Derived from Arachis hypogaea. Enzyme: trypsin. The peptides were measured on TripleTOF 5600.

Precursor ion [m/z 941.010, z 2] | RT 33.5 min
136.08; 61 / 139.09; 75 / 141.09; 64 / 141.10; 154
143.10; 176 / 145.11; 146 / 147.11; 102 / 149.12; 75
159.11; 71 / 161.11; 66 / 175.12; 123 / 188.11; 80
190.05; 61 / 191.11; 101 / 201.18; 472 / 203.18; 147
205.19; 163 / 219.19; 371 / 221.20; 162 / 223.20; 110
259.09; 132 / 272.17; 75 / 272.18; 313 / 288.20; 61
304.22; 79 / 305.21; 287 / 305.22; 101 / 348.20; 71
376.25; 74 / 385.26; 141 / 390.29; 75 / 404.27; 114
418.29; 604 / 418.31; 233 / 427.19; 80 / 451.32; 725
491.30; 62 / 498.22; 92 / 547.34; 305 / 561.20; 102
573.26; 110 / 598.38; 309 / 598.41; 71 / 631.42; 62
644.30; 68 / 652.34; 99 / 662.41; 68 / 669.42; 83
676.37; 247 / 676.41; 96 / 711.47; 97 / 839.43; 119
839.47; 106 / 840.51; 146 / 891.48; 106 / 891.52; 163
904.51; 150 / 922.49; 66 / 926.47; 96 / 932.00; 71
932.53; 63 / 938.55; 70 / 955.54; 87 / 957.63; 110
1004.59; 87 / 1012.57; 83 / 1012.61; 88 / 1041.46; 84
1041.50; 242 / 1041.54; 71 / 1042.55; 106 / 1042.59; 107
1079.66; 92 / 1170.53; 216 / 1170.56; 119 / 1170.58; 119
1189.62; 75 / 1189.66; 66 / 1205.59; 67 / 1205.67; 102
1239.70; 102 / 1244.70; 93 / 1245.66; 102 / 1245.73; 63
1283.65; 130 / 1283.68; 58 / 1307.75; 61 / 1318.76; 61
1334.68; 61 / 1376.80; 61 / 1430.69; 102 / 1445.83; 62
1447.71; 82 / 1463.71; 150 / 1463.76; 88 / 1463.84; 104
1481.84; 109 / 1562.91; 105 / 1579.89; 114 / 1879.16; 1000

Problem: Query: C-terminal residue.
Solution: Lysine, K.

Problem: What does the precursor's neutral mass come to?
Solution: 1880.005 Da; that is (m/z − 1.00728) times 2.

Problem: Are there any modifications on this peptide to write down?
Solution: Yes, this peptide carries an iTRAQ 8-plex tag on the N-terminus and an iTRAQ 8-plex tag on K10.

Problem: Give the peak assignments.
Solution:
451.32: y1
598.38: y2
711.47: y3
840.51: y4
955.54: y5
1042.59: y6
1334.68: y8
1463.71: y9
418.29: b1
547.34: b2
676.37: b3
839.43: b4
926.47: b5
1041.50: b6
1170.53: b7
1283.65: b8
1430.69: b9
932.00: precursor-H2O++
136.08: imm(Y)
305.21: cleaved tag

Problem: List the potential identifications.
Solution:
#1 [+304.2054]-IEEYSDEIFK[+304.2054] (very high)

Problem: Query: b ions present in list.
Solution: b1, b2, b3, b4, b5, b6, b7, b8 and b9.

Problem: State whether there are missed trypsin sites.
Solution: No missed sites.